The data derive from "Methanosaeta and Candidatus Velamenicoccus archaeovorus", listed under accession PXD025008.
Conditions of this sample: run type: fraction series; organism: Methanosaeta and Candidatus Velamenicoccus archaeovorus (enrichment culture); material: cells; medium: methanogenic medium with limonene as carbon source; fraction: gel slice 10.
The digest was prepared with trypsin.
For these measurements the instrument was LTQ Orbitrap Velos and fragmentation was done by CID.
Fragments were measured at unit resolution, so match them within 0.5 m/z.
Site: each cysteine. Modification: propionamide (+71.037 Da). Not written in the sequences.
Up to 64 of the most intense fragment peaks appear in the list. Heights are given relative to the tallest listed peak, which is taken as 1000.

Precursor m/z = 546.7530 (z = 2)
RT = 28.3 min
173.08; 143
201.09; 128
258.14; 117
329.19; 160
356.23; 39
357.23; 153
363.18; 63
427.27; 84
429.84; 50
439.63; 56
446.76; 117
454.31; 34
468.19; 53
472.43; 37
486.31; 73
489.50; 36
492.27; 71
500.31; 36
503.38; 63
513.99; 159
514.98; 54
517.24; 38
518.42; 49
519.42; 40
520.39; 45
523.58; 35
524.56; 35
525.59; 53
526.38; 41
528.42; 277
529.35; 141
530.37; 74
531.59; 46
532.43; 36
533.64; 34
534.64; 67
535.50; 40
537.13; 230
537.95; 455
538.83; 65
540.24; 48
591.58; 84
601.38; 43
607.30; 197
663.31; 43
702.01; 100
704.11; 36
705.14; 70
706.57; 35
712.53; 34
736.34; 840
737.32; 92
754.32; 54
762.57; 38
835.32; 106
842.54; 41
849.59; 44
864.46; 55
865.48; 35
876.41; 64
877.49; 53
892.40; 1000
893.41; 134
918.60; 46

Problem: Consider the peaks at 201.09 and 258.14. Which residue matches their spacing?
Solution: It works out to 57.05, which fits glycine (G) (residue mass 57.02).

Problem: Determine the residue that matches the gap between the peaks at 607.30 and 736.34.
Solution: Gap: 129.04 | Match: glutamate (E) | Residue mass: 129.04

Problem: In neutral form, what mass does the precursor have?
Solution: First m/z − 1.00728, then × 2: 1091.491 Da.

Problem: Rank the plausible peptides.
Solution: SLGVEDEGMR
Chance of being right: 99%

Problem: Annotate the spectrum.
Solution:
892.40 y(8)
736.34 y(6)
537.95 prec-H2O 2+
607.30 y(5)
329.19 a(4)
357.23 b(4)
173.08 a(2)
893.41 y(8) iso1
201.09 b(2)
258.14 b(3)
446.76 y(8) 2+
835.32 y(7)
737.32 y(6) iso1
486.31 b(5)
492.27 y(4)
363.18 y(3)
468.19 b(5)-H2O
601.38 b(6)

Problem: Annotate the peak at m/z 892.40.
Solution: m/z 892.40 is labelled y(8), which refers to the last 8 residues (GVEDEGMR), charge 1+.

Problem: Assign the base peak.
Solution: The identity of the m/z 892.40 peak is y(8): the last 8 residues (GVEDEGMR), charge 1+.

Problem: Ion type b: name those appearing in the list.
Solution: b2, b3, b4, b5 and b6.

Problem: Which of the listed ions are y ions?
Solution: y3, y4, y5, y6, y7 and y8.